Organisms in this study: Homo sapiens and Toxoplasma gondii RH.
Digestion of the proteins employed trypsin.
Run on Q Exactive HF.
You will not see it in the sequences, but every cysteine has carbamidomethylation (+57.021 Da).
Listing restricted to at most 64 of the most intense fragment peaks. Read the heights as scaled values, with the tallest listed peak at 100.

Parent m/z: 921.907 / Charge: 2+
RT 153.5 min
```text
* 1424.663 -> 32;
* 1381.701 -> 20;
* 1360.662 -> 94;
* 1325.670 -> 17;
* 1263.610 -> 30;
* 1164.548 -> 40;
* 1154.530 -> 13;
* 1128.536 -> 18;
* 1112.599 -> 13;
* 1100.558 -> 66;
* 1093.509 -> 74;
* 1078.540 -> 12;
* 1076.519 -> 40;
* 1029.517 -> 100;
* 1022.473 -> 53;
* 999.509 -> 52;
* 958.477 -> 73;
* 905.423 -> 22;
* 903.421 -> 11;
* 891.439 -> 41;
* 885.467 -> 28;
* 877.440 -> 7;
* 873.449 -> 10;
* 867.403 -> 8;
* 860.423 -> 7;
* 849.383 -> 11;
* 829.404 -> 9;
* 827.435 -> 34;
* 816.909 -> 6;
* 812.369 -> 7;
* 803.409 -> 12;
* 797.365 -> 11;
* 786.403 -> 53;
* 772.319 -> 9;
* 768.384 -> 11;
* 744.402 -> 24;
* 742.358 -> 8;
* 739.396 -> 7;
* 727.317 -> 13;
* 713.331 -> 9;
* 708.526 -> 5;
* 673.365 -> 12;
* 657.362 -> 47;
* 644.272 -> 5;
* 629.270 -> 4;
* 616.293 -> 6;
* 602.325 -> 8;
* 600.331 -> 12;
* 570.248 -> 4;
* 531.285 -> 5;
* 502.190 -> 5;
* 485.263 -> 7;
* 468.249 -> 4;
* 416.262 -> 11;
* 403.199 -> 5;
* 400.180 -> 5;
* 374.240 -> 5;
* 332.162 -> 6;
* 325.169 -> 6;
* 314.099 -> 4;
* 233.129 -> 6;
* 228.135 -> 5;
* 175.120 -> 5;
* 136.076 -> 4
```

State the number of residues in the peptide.
18 residues long.

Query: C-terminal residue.
R = arginine.

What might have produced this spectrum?
DESSPYAAMM[Oxidation]AAADVAAR
Confidence in the match: near certain

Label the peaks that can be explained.
136.076	imm Y
175.120	y1
314.099	b3-H2O
332.162	internal-PYA
403.199	internal-PYAA
416.262	y4
531.285	y5
602.325	y6
673.365	y7
744.402	y8
827.435	y9-CH4SO
891.439	y9
958.477	y10-CH4SO
1022.473	y10
1029.517	y11-CH4SO
1093.509	y11
1100.558	y12-CH4SO
1164.548	y12
1263.610	y13-CH4SO
1360.662	y14-CH4SO
1424.663	y14

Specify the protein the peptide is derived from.
40s ribosomal protein S14, putative (BN1205_049265, A0A125YXW4, Toxoplasma gondii), residues 72 to 89.